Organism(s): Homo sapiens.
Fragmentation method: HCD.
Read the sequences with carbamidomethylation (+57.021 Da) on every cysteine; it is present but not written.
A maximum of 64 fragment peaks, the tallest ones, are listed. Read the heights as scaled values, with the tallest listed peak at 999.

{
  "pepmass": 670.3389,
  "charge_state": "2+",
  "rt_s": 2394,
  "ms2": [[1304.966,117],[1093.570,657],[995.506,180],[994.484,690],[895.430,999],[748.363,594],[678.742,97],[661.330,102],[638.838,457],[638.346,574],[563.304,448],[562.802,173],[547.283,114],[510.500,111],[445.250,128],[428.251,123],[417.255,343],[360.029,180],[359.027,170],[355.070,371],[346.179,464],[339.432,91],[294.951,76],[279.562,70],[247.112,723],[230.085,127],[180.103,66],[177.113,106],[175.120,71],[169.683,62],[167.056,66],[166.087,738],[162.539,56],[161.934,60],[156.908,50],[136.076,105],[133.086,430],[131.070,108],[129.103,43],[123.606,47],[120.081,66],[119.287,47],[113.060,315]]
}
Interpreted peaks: 175.120 is y1, 417.255 is y3, 661.330 is y5, 748.363 is y6, 895.430 is y7, 994.484 is y8, 1093.570 is y9, 547.283 is y9^2, 247.112 is b2, 346.179 is b3, 445.250 is b4, 120.081 is immonium F
Candidates: {"VM[Oxidation]VVFSEDKNR": "confident, 99%"}
Modified residues: oxidation on M2
Calculated mass: 1338.6602 Da
Precursor mass error: +2.3 ppm
Bond coverage: 7 of 10
Protein: Grainyhead-like protein 2 homolog (GRHL2, Q6ISB3)
Location: 300-310
Taxon: Homo sapiens